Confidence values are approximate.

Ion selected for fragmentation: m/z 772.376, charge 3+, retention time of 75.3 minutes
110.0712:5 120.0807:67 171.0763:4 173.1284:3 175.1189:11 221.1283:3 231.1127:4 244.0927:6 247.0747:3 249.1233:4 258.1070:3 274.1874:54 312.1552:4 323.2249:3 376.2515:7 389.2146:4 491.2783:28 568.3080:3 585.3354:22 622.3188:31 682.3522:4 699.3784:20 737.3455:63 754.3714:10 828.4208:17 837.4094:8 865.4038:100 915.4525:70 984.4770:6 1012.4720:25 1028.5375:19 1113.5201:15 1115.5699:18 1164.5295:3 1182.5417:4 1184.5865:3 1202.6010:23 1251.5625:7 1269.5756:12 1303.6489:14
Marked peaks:
mz,ion
120.0807,immonium F
175.1189,y1
221.1283,FT-28 internal
231.1127,FT-18 internal
244.0927,DQ internal
247.0747,DM internal
249.1233,FT internal
274.1874,y2
312.1552,PVD internal
376.2515,b1
389.2146,y3
491.2783,b2
568.3080,y5-17
585.3354,y5
622.3188,b3
682.3522,y6-17
699.3784,y6
737.3455,b4
828.4208,y7
837.4094,a5
865.4038,b5
915.4525,y8
984.4770,a6
1012.4720,b6
1028.5375,y9
1113.5201,b7
1115.5699,y10
1182.5417,b8-18
1184.5865,y11-18
1202.6010,y11
1269.5756,b9-18
1303.6489,y12
Plausible peptides:
1. [+304.2071]-ADMDQFTSSISENPVDVR (confidence 0.99)
Modifications: a TMTpro tag on the N-terminus | Elemental formula: C91[13C]7H156N24[15N]2O36S | Calculated monoisotopic mass: 2314.1072 Da | Bonds covered: 16 of 17 | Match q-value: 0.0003 | Species: Rattus norvegicus | Order taken from the database: P14-V15

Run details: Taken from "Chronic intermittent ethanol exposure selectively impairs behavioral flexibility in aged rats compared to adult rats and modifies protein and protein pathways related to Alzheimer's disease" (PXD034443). The material is from Rattus norvegicus. Experimental condition: material: hippocampus; time: young adult (8 weeks old at start); tmt mix: ethanol gavage and water gavage rats; fraction: 15. Protease for the digest: trypsin. The measurements were made on Q Exactive HF.